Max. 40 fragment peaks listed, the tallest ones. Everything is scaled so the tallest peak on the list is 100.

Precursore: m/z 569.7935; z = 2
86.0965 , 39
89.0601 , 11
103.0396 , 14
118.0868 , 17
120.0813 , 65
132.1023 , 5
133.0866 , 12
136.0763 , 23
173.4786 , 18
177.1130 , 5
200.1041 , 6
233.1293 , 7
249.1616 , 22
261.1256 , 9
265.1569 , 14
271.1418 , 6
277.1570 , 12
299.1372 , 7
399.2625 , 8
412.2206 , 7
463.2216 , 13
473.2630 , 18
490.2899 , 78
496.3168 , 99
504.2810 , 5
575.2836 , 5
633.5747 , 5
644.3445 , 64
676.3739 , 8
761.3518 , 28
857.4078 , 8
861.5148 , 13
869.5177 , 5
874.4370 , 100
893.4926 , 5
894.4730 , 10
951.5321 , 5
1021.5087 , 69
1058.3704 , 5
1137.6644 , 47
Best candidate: YLADPSNLFV (prob. 99%)
Modified residues: none; Calculated mass: 1137.5706 Da; Intensity explained: 48%; Protein match: Protein MEMO1 (MEMO1, Q9Y316); Residues: 176-185; Protein's organism: Homo sapiens; Neutral mass: 1137.572 Da; Residues whose order the peaks leave open: Y1-L2, A3-D4, P5-N7
Interpreted peaks:
  86.0965 immonium L/I
  118.0868 y1
  120.0813 immonium F
  136.0763 immonium Y
  249.1616 a2
  265.1569 y2
  277.1570 b2
  299.1372 internal-PSN
  412.2206 internal-PSNL
  463.2216 b4
  676.3739 y6
  761.3518 b7
  857.4078 b8-NH3
  874.4370 b8
  1021.5087 b9

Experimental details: The sample comes from Homo sapiens. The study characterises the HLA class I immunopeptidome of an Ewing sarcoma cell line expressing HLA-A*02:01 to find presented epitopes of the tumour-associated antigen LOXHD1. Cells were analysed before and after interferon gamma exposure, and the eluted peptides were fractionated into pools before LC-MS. The sample: run type: fraction series; strain: SK-N-MC expressing HLA-A*02:01; material: cells; health: Ewing sarcoma; treatment: untreated; extract: HLA class I peptides (bb7.2 immunoprecipitation); fraction: 10. Peptides analyzed as is, no protease digest. Which instrument? Orbitrap Fusion.